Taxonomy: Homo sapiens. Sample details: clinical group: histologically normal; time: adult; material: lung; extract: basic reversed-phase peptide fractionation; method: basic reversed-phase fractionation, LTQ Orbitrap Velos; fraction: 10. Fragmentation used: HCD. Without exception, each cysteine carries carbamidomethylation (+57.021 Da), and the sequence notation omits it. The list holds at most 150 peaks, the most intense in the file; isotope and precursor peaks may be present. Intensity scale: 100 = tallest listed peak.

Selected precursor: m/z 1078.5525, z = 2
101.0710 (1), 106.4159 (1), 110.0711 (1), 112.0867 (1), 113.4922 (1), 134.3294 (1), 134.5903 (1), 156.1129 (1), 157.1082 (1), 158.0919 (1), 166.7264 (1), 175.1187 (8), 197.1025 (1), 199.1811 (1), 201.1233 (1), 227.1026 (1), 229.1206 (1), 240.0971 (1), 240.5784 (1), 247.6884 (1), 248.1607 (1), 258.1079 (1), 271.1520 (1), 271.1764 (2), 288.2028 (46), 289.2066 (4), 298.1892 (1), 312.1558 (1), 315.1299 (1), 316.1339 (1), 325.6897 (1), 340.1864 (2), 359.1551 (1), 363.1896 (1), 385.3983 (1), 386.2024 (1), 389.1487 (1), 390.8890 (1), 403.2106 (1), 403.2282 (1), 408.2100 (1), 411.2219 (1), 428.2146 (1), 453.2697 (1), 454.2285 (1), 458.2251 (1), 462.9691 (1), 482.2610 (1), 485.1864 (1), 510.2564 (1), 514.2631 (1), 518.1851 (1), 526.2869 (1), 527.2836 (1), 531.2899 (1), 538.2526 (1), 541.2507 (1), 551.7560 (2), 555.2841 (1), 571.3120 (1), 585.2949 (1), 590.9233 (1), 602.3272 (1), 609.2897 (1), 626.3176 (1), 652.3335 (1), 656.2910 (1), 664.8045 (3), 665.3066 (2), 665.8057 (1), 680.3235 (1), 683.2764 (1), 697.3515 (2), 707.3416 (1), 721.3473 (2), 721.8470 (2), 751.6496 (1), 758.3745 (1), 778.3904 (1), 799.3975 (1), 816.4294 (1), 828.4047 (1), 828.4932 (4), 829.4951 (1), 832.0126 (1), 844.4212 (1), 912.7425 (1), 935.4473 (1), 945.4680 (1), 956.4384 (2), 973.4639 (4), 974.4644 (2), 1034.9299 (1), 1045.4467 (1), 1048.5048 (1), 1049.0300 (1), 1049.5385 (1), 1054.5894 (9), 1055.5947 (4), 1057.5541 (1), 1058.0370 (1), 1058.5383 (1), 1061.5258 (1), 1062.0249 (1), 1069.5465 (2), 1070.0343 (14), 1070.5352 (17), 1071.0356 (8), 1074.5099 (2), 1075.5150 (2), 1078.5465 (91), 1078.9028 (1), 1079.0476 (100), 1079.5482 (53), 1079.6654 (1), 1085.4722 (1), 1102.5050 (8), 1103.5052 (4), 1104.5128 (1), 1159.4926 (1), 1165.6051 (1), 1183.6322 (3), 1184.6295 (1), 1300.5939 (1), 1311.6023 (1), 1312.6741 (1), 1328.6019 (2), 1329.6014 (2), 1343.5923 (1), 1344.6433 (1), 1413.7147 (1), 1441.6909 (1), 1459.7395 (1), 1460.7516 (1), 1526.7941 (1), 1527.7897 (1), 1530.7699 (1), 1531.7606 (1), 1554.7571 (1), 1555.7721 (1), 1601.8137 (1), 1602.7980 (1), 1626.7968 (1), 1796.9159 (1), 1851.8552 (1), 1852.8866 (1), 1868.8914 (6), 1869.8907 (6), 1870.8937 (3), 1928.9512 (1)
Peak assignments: 101.07: immonium Q, 110.07: immonium H, 112.09: immonium R-NH3, 157.11: y_1-H2O, 158.09: y_1-NH3, 175.12: y_1, 197.10: b_2-NH3, 201.12: internal DI-CO, 227.10: internal EP, 229.12: internal DI, 271.15: b_3, 271.18: y_2-NH3, 288.20: y_2, 289.21: y_2 M+1, 315.13: internal AQD, 340.19: internal PEL, 386.20: y_3-NH3, 403.23: y_3, 408.21: b_4, 428.21: internal LAQD, 453.27: internal PELL, 485.19: internal EEPE, 514.26: y_4-NH3, 527.28: a_5, 531.29: y_4, 538.25: b_5-NH3, 551.76: b_10^2, 555.28: b_5, 585.29: y_5-NH3, 602.33: y_5, 609.29: b_6-NH3, 626.32: b_6, 656.29: b_12-NH3^2, 664.80: b_12^2, 665.31: b_12^2 M+1, 665.81: b_12^2 M+2, 680.32: b_7-NH3, 697.35: b_7, 721.35: b_13^2, 721.85: b_13^2 M+1, 816.43: a_8, 828.49: y_7, 829.50: y_7 M+1, 844.42: b_8, 945.47: a_9, 956.44: b_9-NH3, 973.46: b_9, 974.46: b_9 M+1, 1054.59: y_9, 1055.59: y_9 M+1, 1069.55: p-H2O^2, 1070.03: p-NH3^2, 1070.54: p-NH3^2 M+1, 1071.04: p-NH3^2 M+2, 1074.51: a_10, 1075.52: a_10 M+1, 1078.55: p^2, 1079.05: p^2 M+1, 1079.55: p^2 M+2, 1085.47: b_10-NH3, 1102.51: b_10, 1103.51: b_10 M+1, 1104.51: b_10 M+2, 1183.63: y_10, 1184.63: y_10 M+1, 1312.67: y_11, 1328.60: b_12, 1329.60: b_12 M+1, 1441.69: b_13, 1459.74: y_12, 1460.75: y_12 M+1, 1530.77: y_13, 1531.76: y_13 M+1, 1554.76: b_14, 1555.77: b_14 M+1, 1601.81: y_14, 1851.86: b_17-NH3, 1868.89: b_17, 1869.89: b_17 M+1, 1870.89: b_17 M+2
Match: RGGHFAAFEEPELLAQDIR (99%)
Mods: none
Calculated monoisotopic mass: 2155.0811 Da
Matched intensity: 91%
Bonds covered: 15 of 18
From protein: Epoxide hydrolase 1 (EPHX1, P07099)
Protein positions: 428-446
Order not shown by the fragments: R1-G3, P11-E12